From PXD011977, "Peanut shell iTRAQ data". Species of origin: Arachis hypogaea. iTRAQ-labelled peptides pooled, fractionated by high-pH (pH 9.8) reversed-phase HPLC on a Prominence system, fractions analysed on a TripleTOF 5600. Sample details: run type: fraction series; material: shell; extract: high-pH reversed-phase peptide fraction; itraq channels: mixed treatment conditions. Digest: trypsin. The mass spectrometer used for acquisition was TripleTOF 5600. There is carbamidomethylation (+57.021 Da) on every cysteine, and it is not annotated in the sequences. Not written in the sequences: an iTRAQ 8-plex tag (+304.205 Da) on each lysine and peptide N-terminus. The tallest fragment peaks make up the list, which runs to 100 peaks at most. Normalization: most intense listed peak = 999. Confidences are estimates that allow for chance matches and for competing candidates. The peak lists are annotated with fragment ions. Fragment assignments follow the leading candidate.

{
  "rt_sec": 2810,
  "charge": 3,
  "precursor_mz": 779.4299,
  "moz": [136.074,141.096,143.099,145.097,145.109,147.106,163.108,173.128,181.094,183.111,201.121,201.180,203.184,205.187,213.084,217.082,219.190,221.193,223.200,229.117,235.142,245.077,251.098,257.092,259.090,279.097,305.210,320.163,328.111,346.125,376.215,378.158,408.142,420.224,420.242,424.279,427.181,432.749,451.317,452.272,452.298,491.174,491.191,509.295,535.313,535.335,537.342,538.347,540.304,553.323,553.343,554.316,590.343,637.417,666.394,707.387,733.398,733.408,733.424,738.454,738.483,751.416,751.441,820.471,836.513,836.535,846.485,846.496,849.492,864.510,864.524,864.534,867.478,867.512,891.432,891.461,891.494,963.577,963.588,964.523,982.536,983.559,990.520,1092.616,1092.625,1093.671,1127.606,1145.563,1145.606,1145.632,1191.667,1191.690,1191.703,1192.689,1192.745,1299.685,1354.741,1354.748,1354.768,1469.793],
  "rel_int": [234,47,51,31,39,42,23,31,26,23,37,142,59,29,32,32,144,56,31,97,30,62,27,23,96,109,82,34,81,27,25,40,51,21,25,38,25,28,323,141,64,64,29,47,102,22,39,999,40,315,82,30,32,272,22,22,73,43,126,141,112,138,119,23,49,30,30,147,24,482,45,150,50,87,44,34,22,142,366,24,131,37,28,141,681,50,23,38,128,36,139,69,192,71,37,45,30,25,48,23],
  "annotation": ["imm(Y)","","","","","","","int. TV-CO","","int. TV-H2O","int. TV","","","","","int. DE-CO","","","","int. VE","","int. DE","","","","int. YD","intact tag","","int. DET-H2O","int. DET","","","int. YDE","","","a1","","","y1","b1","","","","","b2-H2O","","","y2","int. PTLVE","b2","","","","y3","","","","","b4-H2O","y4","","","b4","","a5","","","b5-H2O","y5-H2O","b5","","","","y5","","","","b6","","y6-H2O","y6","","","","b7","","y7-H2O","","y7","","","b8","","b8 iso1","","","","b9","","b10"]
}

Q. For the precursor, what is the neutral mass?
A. It is 2335.268 Da, since (m/z − 1.00728) × 3 gives that value.

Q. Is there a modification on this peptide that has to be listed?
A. No modifications to list.

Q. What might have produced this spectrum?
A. FTPTLVEVYDETVSK (very strong)